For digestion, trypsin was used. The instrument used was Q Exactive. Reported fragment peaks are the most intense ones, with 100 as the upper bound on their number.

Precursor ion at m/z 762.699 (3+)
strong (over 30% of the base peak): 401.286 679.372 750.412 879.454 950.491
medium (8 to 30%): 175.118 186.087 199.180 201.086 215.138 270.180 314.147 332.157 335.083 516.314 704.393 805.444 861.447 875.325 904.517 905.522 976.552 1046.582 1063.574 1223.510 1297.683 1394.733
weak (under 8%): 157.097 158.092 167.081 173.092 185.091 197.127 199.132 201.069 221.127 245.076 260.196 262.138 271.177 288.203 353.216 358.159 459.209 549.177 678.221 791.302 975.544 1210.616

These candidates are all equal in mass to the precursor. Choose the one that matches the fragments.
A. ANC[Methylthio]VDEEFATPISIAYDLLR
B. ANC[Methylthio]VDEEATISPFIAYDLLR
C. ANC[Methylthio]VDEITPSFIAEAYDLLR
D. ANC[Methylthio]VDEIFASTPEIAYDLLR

Option C.

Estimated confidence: 99%
Interpreted peaks:
mz,ion
158.092,a(2)
167.081,int. PS-18
173.092,int. AE-28
175.118,y(1)
185.091,int. PS
186.087,b(2)
197.127,int. IT-18
201.086,int. AE
215.138,int. IT
245.076,int. DE
271.177,y(2)-17
288.203,y(2)
314.147,int. PSF-18
332.157,int. PSF
335.083,b(3)
358.159,int. DEI
401.286,y(3)
459.209,int. DEIT
516.314,y(4)
549.177,b(5)
678.221,b(6)
679.372,y(5)
750.412,y(6)
791.302,b(7)
861.447,y(7)-18
875.325,b(8)-17
879.454,y(7)
950.491,y(8)
1063.574,y(9)
1223.510,b(11)
1297.683,y(11)
1394.733,y(12)
Another precursor seems to contribute: GVIAGLGAGLLESVAAVTPFEAIK, 3+, precursor 761.77. Ions: b(2) 157.097, y(2) 260.196, b(3) 270.180, y(6) 704.393, y(7) 805.444, y(8) 904.517, y(9) 975.544, y(10) 1046.582